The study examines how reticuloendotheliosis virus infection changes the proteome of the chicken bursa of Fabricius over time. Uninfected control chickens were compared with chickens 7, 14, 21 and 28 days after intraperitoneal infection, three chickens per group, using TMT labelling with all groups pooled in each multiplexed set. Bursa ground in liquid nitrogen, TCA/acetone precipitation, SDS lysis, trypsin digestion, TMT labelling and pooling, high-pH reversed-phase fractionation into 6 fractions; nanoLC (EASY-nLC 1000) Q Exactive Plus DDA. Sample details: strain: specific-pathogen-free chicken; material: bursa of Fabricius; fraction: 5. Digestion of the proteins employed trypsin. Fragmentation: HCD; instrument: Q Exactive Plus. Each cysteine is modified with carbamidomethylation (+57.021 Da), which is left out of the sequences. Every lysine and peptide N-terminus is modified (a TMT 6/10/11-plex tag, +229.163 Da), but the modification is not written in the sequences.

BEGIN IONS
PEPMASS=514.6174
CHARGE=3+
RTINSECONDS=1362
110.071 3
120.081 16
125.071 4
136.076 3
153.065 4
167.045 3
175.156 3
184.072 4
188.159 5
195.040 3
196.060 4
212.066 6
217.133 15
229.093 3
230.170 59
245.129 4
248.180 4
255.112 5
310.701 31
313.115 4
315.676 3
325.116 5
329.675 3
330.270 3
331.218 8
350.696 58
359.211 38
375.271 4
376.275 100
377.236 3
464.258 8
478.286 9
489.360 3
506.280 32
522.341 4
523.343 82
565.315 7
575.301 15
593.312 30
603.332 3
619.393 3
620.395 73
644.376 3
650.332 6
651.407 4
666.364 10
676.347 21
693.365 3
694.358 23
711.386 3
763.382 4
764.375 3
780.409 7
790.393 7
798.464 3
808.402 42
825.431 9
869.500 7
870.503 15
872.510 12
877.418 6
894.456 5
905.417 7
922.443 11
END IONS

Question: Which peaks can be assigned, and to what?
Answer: {"376.275": "y1", "523.343": "y2", "620.395": "y3", "310.701": "y3^2", "359.211": "b1", "506.280": "b2", "593.312": "b3", "694.358": "b4", "808.402": "b5", "922.443": "b6", "575.301": "b3-H2O", "676.347": "b4-H2O", "790.393": "b5-H2O", "905.417": "b6-NH3", "331.218": "a1", "478.286": "a2", "565.315": "a3", "666.364": "a4", "780.409": "a5", "217.133": "internal-PF-CO", "229.093": "internal-NN", "245.129": "internal-PF", "120.081": "immonium F", "230.170": "tag ion"}

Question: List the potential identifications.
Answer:
1. EFSTNNPFK	99%